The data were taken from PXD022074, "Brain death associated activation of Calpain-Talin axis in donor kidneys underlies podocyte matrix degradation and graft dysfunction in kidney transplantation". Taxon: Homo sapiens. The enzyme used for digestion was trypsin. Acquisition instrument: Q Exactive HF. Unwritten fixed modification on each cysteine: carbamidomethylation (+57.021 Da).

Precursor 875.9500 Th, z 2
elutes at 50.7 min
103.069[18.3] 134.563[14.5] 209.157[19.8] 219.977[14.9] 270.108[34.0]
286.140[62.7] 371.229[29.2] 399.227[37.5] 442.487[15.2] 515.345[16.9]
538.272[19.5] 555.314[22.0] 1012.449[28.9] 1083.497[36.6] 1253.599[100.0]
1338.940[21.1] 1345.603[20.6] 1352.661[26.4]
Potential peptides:
1. (+26)-TTGLVGLAVCNTPHER [40%]
Neutral mass: 1749.885 Da
Fragment matches:
ion	m/z
b3	286.140
a4	371.229
b4	399.227
y4	538.272
b6	555.314
y8	1012.449
y9	1083.497
y11	1253.599
y12	1352.661